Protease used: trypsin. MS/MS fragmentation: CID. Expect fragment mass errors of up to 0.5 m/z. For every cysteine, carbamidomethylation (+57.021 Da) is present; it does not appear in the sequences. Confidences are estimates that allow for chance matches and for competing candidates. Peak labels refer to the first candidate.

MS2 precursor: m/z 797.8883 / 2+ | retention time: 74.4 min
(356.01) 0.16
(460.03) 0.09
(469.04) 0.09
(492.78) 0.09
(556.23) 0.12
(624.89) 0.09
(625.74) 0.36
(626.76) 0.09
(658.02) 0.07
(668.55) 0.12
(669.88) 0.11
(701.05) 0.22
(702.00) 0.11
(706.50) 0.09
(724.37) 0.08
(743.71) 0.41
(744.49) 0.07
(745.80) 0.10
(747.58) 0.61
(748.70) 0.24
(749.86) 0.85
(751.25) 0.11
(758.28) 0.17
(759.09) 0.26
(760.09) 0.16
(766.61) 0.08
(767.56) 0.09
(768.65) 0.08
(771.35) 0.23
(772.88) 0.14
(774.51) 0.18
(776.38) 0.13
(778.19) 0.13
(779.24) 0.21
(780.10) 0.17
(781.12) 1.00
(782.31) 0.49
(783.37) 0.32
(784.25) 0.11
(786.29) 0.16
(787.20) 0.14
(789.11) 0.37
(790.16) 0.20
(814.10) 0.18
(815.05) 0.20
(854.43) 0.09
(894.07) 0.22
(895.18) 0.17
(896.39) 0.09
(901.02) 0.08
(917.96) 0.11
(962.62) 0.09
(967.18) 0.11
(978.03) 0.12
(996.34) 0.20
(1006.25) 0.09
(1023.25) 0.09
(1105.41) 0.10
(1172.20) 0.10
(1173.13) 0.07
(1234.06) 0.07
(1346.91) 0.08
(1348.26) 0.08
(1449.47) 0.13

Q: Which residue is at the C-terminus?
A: It is lysine (K).

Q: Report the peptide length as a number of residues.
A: A total of 14 residues.

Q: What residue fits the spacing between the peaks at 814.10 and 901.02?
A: The spacing of 86.92 matches serine (S), whose residue mass is 87.03.

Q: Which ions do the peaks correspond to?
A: {"y4": 460.03, "y7": 781.12, "y8": 894.07, "y9": 1023.25, "y11^2+": 625.74, "y12^2+": 668.55, "b6": 701.05, "b7": 814.10, "b8": 901.02, "b11": 1234.06, "y9-17": 1006.25, "b6 isotope": 702.00, "y7 isotope": 782.31}

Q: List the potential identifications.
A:
- [Gln->pyro-Glu]-QFSPEEISSM[Oxidation]VLTK: confident

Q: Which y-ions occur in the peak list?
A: y4, y7, y8, y9, y11 and y12.

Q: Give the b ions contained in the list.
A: b6, b7, b8 and b11.

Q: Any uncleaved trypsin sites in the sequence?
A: No missed cleavages.

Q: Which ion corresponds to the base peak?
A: You are looking at y7 at m/z 781.12, which corresponds to the last 7 residues (SSMVLTK), charge 1+.